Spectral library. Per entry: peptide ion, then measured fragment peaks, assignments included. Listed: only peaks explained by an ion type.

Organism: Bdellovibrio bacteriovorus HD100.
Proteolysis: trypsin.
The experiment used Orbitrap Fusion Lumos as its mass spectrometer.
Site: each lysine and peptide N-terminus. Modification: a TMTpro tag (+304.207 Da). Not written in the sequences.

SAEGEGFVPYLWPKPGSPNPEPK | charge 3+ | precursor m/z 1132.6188
233.128(6) = internal-PY-CO
261.123(12) = internal-PY
305.213(8) = intact tag
374.207(16) = internal-PYL
392.245(9) = b1
463.285(7) = b2
530.361(22) = y2-H2O
548.371(90) = y2
592.323(15) = b3
613.843(4) = y9²⁺
649.346(7) = b4
716.439(6) = internal-WPK
771.465(6) = internal-PKPGS
774.468(38) = y4
778.392(18) = b5
835.406(20) = b6
878.514(35) = y11²⁺
954.484(12) = a7
971.555(14) = y12²⁺
982.472(44) = b7
985.562(17) = y6
1081.545(100) = b8
1085.592(10) = b14²⁺
1086.096(17) = b14²⁺ isotope
1089.637(9) = internal-PYLWPK
1208.660(13) = y9-H2O
1226.666(41) = y9
1341.663(13) = b10
1454.740(17) = b11
1756.010(8) = y11
Confidence: 0.99

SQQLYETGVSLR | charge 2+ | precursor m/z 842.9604
288.203(11) = y2
305.215(25) = intact tag
358.208(26) = y3-NH3
364.251(14) = a1
375.236(25) = y3
392.246(59) = b1
474.302(14) = y4
492.309(8) = a2
502.295(8) = b2-H2O
520.305(39) = b2
531.324(26) = y5
620.370(15) = a3
632.373(100) = y6
648.363(77) = b3
733.453(15) = a4
761.449(85) = b4
833.959(44) = prec-H2O²⁺
834.448(36) = prec-NH3²⁺
1036.527(7) = b6-NH3
1037.562(52) = y9
1053.554(54) = b6
1147.604(8) = y10-H2O
1148.590(7) = y10-NH3
1154.600(18) = b7
1165.623(46) = y10
1211.616(29) = b8
1293.680(51) = y11
1310.691(24) = b9
1379.723(7) = b10-H2O
1397.713(11) = b10
Confidence: 0.99

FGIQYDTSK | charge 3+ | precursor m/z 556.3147
136.076(31) = imm(Y)
189.087(4) = internal-TS
217.082(5) = internal-DT
251.103(3) = internal-YD-CO
279.098(7) = internal-YD
305.215(12) = intact tag
368.712(3) = y4-H2O²⁺
380.146(2) = internal-YDT
424.289(4) = a1
451.320(47) = y1
452.283(19) = b1
509.304(100) = b2
520.340(3) = y2-H2O
538.352(47) = y2
594.394(23) = a3
621.392(3) = y3-H2O
622.389(68) = b3
639.402(31) = y3
722.452(7) = a4
736.416(9) = y4-H2O
750.447(43) = b4
754.427(14) = y4
885.517(1) = a5
899.476(4) = y5-H2O
913.513(2) = b5
917.489(7) = y5
1011.515(3) = b6-NH3
1028.535(2) = b6
Confidence: 0.99